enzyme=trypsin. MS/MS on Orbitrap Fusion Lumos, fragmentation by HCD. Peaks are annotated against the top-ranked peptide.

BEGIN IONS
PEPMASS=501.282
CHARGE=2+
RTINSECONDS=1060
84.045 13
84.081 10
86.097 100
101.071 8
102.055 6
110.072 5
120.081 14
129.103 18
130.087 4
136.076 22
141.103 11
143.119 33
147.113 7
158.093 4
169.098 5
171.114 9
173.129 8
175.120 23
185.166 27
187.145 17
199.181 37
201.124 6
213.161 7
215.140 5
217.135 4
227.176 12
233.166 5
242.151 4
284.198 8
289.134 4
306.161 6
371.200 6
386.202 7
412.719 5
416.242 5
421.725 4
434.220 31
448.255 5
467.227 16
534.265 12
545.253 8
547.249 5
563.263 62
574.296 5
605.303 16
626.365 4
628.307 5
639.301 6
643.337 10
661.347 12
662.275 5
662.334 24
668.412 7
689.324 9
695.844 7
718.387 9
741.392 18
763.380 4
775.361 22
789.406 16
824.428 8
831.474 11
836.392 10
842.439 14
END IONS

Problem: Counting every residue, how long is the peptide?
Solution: 9 residues.

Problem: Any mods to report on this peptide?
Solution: No.

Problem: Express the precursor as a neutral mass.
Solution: By the relation M = (m/z − 1.00728) × 2, M is 1000.549 Da.

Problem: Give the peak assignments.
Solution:
175.12	y1
434.22	y4
661.35	y6
789.41	y7
213.16	b2
158.09	y1-NH3
185.17	a2
84.05	immonium Q-NH3
86.10	immonium L/I
101.07	immonium Q

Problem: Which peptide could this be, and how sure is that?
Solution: VIQNIGMAR
Est. probability: 0.95